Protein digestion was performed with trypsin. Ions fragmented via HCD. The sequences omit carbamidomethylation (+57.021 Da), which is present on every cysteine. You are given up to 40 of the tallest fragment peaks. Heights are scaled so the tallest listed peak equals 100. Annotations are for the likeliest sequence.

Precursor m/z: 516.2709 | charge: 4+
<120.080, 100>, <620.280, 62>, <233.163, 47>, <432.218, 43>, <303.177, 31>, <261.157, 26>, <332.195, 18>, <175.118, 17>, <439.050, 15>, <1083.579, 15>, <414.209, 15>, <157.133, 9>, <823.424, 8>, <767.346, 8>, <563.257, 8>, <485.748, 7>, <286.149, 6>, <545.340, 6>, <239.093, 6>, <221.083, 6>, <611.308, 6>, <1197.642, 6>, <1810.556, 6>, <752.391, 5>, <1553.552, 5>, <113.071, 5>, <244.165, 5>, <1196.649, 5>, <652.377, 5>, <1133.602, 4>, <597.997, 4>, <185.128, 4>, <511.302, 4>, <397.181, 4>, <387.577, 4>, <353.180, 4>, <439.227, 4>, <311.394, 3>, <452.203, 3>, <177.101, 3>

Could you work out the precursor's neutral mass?
(m/z − 1.00728) × 4 = 2061.054 Da.

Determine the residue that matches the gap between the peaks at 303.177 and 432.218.
Measured gap 129.041 versus residue mass 129.043: a match to glutamate (E).

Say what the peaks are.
{"y1 +R": 175.118, "y2 +Q": 303.177, "y3 +E": 432.218, "y4 +M": 563.257, "y5 +G": 620.280, "y6 +F": 767.346, "b2 +FL": 261.157, "b3 +A": 332.195, "b9²⁺": 485.748, "b10 +L": 1083.579, "b11 +L": 1196.649, "y2-NH3": 286.149, "y3-H2O": 414.209, "a2": 233.163, "internal LA-CO": 157.133, "internal LA": 185.128, "internal ASTH": 397.181, "internal STHL": 439.227, "Imm-F": 120.080, "b11 iso1": 1197.642}

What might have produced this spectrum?
FLALEASTHLLVFGMEQR
Confidence in the match: 0.99

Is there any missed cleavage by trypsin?
None present.

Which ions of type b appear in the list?
b2, b3, b9, b10 and b11.

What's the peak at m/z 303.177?
It is y2 at m/z 303.177: the last 2 residues (QR), charge 1+.

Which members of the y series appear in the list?
y1, y2, y3, y4, y5 and y6.